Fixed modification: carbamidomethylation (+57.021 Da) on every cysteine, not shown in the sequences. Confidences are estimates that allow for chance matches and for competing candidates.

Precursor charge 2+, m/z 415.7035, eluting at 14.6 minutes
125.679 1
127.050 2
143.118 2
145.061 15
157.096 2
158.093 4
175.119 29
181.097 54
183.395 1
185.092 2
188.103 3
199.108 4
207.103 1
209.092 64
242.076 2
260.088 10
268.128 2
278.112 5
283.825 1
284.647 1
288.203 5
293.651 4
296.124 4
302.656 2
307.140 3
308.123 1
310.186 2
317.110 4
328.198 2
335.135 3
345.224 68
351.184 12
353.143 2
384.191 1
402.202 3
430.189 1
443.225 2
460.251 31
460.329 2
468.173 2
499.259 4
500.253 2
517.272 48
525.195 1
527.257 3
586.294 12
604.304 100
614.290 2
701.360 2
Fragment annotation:
  127.050 internal SG-H2O
  145.061 internal SG
  157.096 internal PS-CO
  158.093 y1-NH3
  175.119 y1
  185.092 internal PS
  199.108 a2
  209.092 b2-H2O
  242.076 internal SGD-H2O
  260.088 internal SGD
  288.203 y2
  293.651 y6-H2O^2
  296.124 b3-H2O
  302.656 y6^2
  317.110 internal SGDG
  328.198 y3-NH3
  345.224 y3
  351.184 y7^2
  353.143 b4-H2O
  443.225 y4-NH3
  460.251 y4
  468.173 b5-H2O
  499.259 y5-H2O
  517.272 y5
  525.195 b6-H2O
  586.294 y6-H2O
  604.304 y6
  701.360 y7
Top hit: EPSGDGIR (prob. 99%)
Mods: none
Calculated mass: 829.3930 Da
Precursor error: -0.7 ppm
Share of listed intensity explained: 82%
Bond coverage: 7 of 7
Species: Legionella pneumophila
Observed mass: 829.392 Da

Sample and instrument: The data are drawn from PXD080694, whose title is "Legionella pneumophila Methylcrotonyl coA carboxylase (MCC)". Species listed for the study: Legionella pneumophila subsp. pneumophila and Legionella pneumophila subsp. pneumophila str. Philadelphia 1. Sample details: strain: Philadelphia 1 (ATCC 33152); extract: StrepXT affinity purification, SDS-PAGE gel band. The protease here was trypsin. Spectra were acquired on Orbitrap Exploris 240.